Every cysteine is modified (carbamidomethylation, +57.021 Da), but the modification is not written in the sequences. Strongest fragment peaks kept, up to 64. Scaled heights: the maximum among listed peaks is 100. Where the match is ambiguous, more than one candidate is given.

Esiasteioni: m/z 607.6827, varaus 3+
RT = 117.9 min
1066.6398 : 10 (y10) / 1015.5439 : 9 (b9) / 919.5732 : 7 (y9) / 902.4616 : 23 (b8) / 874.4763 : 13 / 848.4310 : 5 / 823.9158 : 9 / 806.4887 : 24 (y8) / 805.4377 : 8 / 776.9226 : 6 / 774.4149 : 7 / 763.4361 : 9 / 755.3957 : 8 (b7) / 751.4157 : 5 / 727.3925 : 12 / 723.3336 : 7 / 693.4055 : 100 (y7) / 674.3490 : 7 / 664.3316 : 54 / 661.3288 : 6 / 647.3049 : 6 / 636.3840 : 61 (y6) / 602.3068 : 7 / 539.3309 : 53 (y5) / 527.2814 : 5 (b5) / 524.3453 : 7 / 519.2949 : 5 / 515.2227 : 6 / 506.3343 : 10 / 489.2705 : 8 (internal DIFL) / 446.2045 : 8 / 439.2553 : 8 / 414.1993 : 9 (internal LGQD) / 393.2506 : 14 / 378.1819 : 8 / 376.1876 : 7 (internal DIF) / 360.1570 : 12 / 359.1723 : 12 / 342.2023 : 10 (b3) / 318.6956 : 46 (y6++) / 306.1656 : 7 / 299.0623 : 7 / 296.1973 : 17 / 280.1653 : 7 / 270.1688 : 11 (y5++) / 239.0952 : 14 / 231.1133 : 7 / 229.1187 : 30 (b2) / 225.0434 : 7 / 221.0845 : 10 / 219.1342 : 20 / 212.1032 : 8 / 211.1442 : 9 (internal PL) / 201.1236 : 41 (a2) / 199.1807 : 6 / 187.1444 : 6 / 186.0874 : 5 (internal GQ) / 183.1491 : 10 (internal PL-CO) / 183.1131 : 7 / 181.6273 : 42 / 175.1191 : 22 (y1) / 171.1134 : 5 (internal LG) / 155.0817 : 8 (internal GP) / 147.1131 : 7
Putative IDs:
  DLLGQDIFLIGPPGPLR (0.99)
Chemical formula: C85H137N21O23; Backbone bonds with an ion: 10 of 16; Neutral mass: 1820.026 Da

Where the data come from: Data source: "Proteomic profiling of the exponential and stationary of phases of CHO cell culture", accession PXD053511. organism=Cricetulus griseus. Conditions of this sample: strain: CHO-K1GS (non-antibody producing); material: cell pellet; medium: CD FortiCHO with 4 mM L-glutamine; treatment: cycloheximide before harvest; dose: 100 µg/ml for 5 min; time: 96 h (exponential phase). Protease used: trypsin. Instrument: Orbitrap Eclipse; fragmentation: HCD.